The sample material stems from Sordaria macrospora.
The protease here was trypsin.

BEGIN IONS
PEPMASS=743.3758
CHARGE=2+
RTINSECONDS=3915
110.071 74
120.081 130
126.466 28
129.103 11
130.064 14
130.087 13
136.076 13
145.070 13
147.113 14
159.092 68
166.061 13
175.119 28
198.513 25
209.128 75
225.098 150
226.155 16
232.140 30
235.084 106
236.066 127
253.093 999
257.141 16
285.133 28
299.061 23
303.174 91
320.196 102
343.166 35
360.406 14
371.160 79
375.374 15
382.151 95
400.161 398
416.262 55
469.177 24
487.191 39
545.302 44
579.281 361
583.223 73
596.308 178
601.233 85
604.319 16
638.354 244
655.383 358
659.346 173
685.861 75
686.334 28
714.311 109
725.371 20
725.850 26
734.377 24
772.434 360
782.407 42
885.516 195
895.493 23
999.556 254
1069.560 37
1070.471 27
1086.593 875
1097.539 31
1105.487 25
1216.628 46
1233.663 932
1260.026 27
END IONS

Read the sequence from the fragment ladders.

Precursor m/z 743.3758 at 2+ works out to 1484.737 Da neutral mass.

For the y series, read from the C-terminus and start from water plus a proton (19.018):
y1 175.119: +156.101 = R
y2 232.140: +57.021 = G
y3 303.174: +71.034 = A
y4 416.262: +113.088 = L/I
y5 545.302: +129.040 = E
y6 659.346: +114.044 = N
y7 772.434: +113.088 = L/I
y8 885.516: +113.082 = L/I
y9 999.556: +114.040 = N
y10 1086.593: +87.037 = S
y11 1233.663: +147.070 = F
How far from the last y ion to MH+? 252.08 = a gap consistent with D + H

b series, read from the N-terminus, beginning at a proton (1.007):
b2 253.093: +252.086 = a gap consistent with D + H
b3 400.161: +147.068 = F
b4 487.191: +87.030 = S
b5 601.233: +114.042 = N
b6 714.311: +113.078 = L/I
b 1070.471: +356.160 = an unassigned stretch

From these steps alone: {252.086}FSNLLNELAGR. L stands for leucine or isoleucine, which have the same mass.

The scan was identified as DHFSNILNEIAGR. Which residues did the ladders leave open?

252.086 = DH (calculated 252.086)
Calculated mass 1484.737 Da; observed 1484.737 Da.

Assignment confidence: 99%
What each peak is:
- 110.071: Imm-H
- 120.081: Imm-F
- 175.119: y(1)
- 225.098: a(2)
- 232.140: y(2)
- 235.084: b(2)-18
- 253.093: b(2)
- 257.141: internal HF-28
- 285.133: internal HF
- 303.174: y(3)
- 382.151: b(3)-18
- 400.161: b(3)
- 416.262: y(4)
- 469.177: b(4)-18
- 487.191: b(4)
- 545.302: y(5)
- 583.223: b(5)-18
- 601.233: b(5)
- 659.346: y(6)
- 685.861: y(12)^2
- 714.311: b(6)
- 734.377: precursor-18^2
- 772.434: y(7)
- 885.516: y(8)
- 999.556: y(9)
- 1069.560: y(10)-17
- 1070.471: b(9)
- 1086.593: y(10)
- 1216.628: y(11)-17
- 1233.663: y(11)